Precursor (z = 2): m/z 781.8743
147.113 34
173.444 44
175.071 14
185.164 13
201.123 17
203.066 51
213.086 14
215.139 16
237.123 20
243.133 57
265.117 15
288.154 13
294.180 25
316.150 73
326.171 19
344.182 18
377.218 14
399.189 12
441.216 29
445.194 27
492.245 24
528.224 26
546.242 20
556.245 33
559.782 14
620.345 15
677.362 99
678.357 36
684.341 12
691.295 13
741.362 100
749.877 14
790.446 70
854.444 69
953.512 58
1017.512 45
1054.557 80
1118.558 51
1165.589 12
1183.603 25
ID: SDLETYLGKDM(ox)FK [99%]
Modifications: oxidation on M11 | Molecular formula: C69H107N15O24S | Theoretical neutral mass: 1561.7334 Da | Mass error: +0.4 ppm | Neutral mass: 1561.734 Da | Residues the ladder does not order: S1-D2
What each peak is: {"y1": 147.113, "y2": 294.180, "y3": 441.216, "y4": 556.245, "y5": 684.341, "y6": 741.362, "y7": 854.444, "y8": 1017.512, "y9": 1118.558, "y9(2+)": 559.782, "b2": 203.066, "b3": 316.150, "b4": 445.194, "b5": 546.242, "y3-64": 377.218, "y4-64": 492.245, "y5-64": 620.345, "y6-64": 677.362, "y7-64": 790.446, "y8-64": 953.512, "y9-64": 1054.557, "y10-64": 1183.603, "b6-18": 691.295, "a2": 175.071, "a3": 288.154, "precursor-64(2+)": 749.877, "int LE-28": 215.139, "int TY-28": 237.123, "int LE": 243.133, "int TY": 265.117, "int LET-18": 326.171, "int LET": 344.182}

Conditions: Sample source (organism): Clostridioides difficile 630. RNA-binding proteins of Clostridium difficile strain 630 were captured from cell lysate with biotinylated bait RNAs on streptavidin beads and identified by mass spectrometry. Experimental condition: strain: 630; material: cell lysate; extract: RNA-bait pull-down eluate (streptavidin beads). Enzyme used for proteolysis: trypsin. Instrument = Orbitrap Fusion; fragmentation = HCD.